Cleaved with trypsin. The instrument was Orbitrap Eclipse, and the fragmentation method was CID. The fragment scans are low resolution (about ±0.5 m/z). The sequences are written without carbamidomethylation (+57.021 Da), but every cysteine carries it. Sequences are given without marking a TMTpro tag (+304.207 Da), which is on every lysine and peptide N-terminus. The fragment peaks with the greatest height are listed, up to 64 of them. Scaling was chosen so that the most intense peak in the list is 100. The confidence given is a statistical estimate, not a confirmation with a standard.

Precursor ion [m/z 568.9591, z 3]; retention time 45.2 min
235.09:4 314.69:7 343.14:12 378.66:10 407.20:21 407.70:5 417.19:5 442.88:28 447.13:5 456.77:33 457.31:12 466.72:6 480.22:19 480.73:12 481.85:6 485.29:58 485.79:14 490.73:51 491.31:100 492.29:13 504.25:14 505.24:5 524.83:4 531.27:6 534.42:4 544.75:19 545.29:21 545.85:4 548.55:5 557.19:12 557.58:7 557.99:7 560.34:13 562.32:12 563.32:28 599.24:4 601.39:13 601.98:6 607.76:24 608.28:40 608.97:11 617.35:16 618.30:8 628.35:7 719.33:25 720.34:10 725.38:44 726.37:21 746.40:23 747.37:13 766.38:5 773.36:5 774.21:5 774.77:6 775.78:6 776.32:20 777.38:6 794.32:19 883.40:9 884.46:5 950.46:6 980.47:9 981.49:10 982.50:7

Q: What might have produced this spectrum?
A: ADAYPHELSGGQR
Posterior probability: 99%

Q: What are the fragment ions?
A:
ion	m/z
y3-NH3	343.14
y4	417.19
b6²⁺	480.22
y9²⁺	490.73
b2	491.31
b2 isotope	492.29
y5	504.25
y5 isotope	505.24
a3	534.42
b7²⁺	544.75
b3	562.32
b8²⁺	601.39
y11²⁺	608.28
y6	617.35
y6 isotope	618.30
b4	725.38
b4 isotope	726.37
y7	746.40
y7 isotope	747.37
y8	883.40
y8 isotope	884.46
y9	980.47

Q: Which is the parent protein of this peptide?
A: Oligopeptide transport system permease protein OppB (KY5_5858c, A0A291QH86), residues 159 to 171.

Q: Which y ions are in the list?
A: y4, y5, y6, y7, y8, y9 and y11.

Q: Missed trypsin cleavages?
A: No, none.

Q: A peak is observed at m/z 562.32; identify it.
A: That peak, m/z 562.32, is b3: the first 3 residues (ADA), charge 1+.